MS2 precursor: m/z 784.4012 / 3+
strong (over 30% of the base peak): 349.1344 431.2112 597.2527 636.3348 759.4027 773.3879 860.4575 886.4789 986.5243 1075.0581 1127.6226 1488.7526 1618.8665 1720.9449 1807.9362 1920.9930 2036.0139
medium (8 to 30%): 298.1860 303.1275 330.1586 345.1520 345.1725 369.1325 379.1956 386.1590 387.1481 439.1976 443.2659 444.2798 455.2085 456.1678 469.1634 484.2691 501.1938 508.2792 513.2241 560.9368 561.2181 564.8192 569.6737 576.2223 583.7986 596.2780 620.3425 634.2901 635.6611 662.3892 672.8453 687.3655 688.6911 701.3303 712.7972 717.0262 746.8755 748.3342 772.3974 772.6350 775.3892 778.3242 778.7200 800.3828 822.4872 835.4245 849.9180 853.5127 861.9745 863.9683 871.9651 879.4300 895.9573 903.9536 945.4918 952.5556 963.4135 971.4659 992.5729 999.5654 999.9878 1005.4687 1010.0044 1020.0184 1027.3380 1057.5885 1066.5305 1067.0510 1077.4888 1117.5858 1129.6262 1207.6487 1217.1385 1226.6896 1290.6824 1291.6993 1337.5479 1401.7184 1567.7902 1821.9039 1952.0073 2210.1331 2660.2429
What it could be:
#1 TTLDNSTTVQYAGLLHQLTM[Oxidation]K 0.99
PTMs: oxidation on M20 | Monoisotopic mass: 2350.1839 Da | Error: -0.9 ppm | Share of listed intensity explained: 32% | Backbone bonds with an ion: 13 of 20 | Observed mass: 2350.182 Da | Order taken from the database: N5-S6, V9-Q10, A12-G13, L18-K21
Fragment ions:
303.1275	internal NST
431.2112	b4
444.2798	y4-CH4SO
508.2792	y4
636.3348	y5
759.4027	y13^2
773.3879	y6
778.7200	p-NH3^3
822.4872	y7-CH4SO
849.9180	b16-NH3^2
860.4575	y15^2
886.4789	y7
999.5654	y8
1010.0044	y18-NH3^2
1066.5305	y19-NH3^2
1075.0581	y19^2
1127.6226	y10
1226.6896	y11-CH4SO
1290.6824	y11
1401.7184	y12-NH3
1618.8665	y14
1920.9930	y17
2036.0139	y18

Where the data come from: Taxon: Mus musculus. The sample: material: sperm from caudal epididymis; time: 8 weeks old; multiplexed genotypes: Tmem232 knockout and wild type. For digestion, trypsin was used. Spectrometer: timsTOF Pro. Processing: isotope clusters collapsed and converted to charge 1; other peaks left as measured.